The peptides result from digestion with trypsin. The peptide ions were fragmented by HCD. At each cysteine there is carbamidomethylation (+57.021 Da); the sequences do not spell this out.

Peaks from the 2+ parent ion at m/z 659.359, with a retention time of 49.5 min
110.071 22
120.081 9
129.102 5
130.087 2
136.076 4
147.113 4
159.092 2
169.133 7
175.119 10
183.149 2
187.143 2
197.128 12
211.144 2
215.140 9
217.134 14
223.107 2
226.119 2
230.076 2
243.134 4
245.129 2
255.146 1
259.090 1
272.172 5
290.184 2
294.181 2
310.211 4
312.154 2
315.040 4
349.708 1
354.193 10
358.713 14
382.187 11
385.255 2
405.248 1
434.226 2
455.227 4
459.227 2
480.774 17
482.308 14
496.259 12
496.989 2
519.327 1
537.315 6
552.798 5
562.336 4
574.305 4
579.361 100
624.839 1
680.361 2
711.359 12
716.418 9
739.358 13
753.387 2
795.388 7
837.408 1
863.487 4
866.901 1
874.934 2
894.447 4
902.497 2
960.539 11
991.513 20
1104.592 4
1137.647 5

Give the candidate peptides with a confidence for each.
[-17.0265]-QFVPFHPPPLR (prob. 0.98)

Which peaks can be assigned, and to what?
y5 579.36
imm(H) 110.07
y8^2 480.77
y6^2 358.71
internal PF-CO 217.13
y4 482.31
b6 739.36
a6 711.36
internal VP 197.13
internal PFH 382.19
y8 960.54
y1 175.12
imm(F) 120.08
y6 716.42
internal VP-CO 169.13
y5-NH3 562.34
b4 455.23
y7 863.49
internal PF 245.13
y5^2 290.18
y3 385.26
internal PL-CO 183.15
internal PL 211.14
internal PPPL 405.25

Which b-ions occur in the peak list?
b4 and b6.

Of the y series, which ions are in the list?
y1, y3, y4, y5, y6, y7 and y8.